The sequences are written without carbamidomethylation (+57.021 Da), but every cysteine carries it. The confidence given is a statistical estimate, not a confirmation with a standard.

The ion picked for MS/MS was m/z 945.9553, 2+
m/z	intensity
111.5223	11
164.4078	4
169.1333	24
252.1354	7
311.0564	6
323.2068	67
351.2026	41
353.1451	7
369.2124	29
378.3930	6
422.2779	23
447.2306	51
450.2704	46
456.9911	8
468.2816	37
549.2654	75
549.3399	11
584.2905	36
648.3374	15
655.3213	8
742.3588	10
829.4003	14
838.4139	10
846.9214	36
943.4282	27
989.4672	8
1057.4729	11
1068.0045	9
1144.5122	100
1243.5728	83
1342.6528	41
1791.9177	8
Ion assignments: {"internal PGP": 252.1354, "internal PGPV": 351.2026, "b4": 353.1451, "y4": 447.2306, "internal PGPVV": 450.2704, "b6": 549.2654, "internal PGPVVV": 549.3399, "y5": 584.2905, "b7": 648.3374, "y6": 655.3213, "y7": 742.3588, "y8": 829.4003, "y17-NH3 2+": 838.4139, "y17 2+": 846.9214, "y9": 943.4282, "y10": 1057.4729, "y11": 1144.5122, "y12": 1243.5728, "y13": 1342.6528}
Best candidate: [Gln->pyro-Glu]-QSPGPVVVSNNSSAHGSQR, probability 99%
Molecular formula: C77H123N27O29
Protein match: Pogo transposable element with ZNF domain (POGZ, Q7Z3K3)
Location: 332-350
Species: Homo sapiens
Measured neutral mass: 1889.896 Da
Order not fixed by the main ion series: Q1-S2, P3-G4, P5-V6, G16-R19

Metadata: organism=Homo sapiens. Frag. method: HCD.